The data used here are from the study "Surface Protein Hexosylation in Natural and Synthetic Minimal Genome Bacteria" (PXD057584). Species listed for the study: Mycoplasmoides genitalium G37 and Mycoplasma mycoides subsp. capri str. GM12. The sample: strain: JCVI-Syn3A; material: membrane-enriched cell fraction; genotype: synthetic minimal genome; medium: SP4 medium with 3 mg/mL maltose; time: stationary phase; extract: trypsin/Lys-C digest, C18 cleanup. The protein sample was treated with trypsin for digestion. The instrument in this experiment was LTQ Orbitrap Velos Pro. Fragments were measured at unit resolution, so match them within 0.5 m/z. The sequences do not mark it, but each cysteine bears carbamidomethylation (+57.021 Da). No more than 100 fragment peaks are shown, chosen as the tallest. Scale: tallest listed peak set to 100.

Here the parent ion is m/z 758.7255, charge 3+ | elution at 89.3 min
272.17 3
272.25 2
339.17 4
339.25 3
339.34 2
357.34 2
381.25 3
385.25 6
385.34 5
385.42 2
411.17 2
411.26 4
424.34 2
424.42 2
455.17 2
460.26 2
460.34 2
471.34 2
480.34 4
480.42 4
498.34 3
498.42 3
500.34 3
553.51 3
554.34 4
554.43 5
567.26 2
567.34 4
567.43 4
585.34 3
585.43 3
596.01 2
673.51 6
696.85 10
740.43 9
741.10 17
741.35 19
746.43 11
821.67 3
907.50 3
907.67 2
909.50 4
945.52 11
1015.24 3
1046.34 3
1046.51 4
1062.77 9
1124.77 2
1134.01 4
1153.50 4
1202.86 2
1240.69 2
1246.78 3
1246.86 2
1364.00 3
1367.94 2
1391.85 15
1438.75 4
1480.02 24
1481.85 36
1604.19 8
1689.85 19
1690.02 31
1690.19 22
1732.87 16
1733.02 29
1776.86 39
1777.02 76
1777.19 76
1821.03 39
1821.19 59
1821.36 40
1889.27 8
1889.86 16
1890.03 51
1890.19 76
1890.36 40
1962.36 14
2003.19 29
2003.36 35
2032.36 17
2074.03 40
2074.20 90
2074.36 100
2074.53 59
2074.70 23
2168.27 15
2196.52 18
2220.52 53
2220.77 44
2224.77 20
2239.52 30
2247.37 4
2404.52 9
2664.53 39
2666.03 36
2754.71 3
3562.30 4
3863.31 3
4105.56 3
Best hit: TVALISYDNSVNHAVTELAEK, 90%
Mods: none; Chemical formula: C99H160N26O35; Calculated mass: 2273.1539 Da; Precursor error: +0.3 ppm; Share of listed intensity explained: 22%; Source protein: Helix-turn-helix domain, rpiR family protein (TS59_0043, A0AAE2EIS9); Location: 130-150; Observed mass: 2273.155 Da; Residues whose order the peaks leave open: T1-V2, Y7-E17, L18-K21
Peaks accounted for:
mz,ion
272.17,b3
385.25,b4
460.34,y4
480.42,b5-H2O
498.42,b5
567.43,b6-H2O
585.34,b6
673.51,y6-NH3
945.52,y17^2
1690.02,y15
1777.02,y16
1890.19,y17
2003.36,y18
2074.36,y19